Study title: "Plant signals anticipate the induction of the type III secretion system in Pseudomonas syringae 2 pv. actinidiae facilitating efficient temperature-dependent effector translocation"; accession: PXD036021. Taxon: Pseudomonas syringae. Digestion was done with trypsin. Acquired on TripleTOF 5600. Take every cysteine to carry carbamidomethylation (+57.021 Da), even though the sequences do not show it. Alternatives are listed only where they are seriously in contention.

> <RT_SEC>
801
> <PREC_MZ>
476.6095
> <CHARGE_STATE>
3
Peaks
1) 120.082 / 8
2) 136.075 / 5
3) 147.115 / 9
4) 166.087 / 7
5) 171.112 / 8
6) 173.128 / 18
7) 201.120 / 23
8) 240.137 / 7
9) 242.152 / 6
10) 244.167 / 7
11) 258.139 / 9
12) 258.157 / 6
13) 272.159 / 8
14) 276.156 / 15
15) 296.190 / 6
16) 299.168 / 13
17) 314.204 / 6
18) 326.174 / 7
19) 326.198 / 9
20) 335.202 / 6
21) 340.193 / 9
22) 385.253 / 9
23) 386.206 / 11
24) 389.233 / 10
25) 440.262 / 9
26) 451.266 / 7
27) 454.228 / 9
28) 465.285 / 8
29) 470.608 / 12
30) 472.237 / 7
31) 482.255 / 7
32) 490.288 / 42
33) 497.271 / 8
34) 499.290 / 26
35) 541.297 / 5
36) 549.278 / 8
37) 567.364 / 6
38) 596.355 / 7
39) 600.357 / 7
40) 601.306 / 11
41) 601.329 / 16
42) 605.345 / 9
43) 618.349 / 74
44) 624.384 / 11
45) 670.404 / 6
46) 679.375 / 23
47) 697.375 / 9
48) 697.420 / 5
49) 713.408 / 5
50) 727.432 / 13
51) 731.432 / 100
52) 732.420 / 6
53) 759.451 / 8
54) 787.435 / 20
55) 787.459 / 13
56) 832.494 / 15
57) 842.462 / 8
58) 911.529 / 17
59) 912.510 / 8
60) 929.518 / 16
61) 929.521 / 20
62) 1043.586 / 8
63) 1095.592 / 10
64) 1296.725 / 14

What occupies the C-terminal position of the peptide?
K (lysine).

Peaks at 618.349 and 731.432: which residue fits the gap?
The residue mass of leucine or isoleucine (L/I) is 113.084, which matches the gap of 113.083.

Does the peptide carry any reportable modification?
No modifications to list.

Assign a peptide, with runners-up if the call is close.
  LSLANPTIQTIEK: firm

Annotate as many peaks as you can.
147.115 -> y1, 276.156 -> y2, 389.233 -> y3, 490.288 -> y4, 618.349 -> y5, 731.432 -> y6, 832.494 -> y7, 929.521 -> y8, 1043.586 -> y9, 201.120 -> b2, 314.204 -> b3, 499.290 -> b5, 697.375 -> b7, 601.329 -> y5-NH3, 713.408 -> y6-H2O, 911.529 -> y8-H2O, 912.510 -> y8-NH3, 605.345 -> y11-H2O++, 1296.725 -> y12-H2O, 482.255 -> b5-NH3, 679.375 -> b7-H2O, 173.128 -> a2, 470.608 -> p-H2O+++, 242.152 -> IQ internal, 272.159 -> SLA internal, 386.206 -> SLAN internal, 541.297 -> PTIQT internal

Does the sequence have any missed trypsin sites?
Missed sites: 0.